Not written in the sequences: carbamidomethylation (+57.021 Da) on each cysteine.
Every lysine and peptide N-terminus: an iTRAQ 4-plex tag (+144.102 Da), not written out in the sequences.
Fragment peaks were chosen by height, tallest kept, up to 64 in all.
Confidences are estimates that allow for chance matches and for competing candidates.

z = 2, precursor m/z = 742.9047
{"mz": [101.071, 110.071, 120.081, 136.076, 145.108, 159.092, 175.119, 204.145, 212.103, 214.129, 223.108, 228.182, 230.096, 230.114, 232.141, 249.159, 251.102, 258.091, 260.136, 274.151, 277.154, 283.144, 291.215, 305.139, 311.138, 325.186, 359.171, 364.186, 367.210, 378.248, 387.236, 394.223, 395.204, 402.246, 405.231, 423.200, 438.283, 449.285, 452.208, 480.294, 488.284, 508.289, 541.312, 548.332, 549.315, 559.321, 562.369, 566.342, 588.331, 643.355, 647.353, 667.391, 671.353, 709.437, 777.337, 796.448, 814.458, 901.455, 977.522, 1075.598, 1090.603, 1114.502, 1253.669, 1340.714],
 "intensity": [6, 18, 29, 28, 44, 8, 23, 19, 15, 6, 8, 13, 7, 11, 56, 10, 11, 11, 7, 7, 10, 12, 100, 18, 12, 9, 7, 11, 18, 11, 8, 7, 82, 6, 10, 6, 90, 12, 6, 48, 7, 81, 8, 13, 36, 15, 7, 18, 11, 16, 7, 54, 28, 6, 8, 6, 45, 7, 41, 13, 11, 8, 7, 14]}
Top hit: SYLYFTQFK
Estimated probability: 99%
Theoretical neutral mass: 1483.7955 Da | Precursor mass error: -0.4 ppm | Matched intensity: 74% | Bonds covered: 8 of 8 | Protein match: Myeloid-derived growth factor (Mydgf, Q9CPT4) | Position in protein: 94-102 | Species: Mus musculus | Neutral mass: 1483.795 Da
Annotation: y1 = 291.215; y2 = 438.283; b2 = 395.204; b3 = 508.289; b1 = 232.141; y4 = 667.391; a3 = 480.294; y5 = 814.458; intact tag = 145.108; y6 = 977.522; y3-NH3 = 549.315; Imm-F = 120.081; b4 = 671.353; Imm-Y = 136.076; a1 = 204.145; y3 = 566.342; a2 = 367.210; a4 = 643.355; TQ-H2O internal = 212.103; y3-H2O = 548.332; YF internal = 311.138; YF-CO internal = 283.144; y7 = 1090.603; TQ internal = 230.114; YL internal = 277.154; YL-CO internal = 249.159; b6-H2O = 901.455; y8 = 1253.669; y5-H2O = 796.448; Imm-Q = 101.071

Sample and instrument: Species sampled: Mus musculus. The sample: material: sperm; itraq mix: Cmtm4 knockout and wild type. Proteins were digested with trypsin. These spectra were measured on Q Exactive.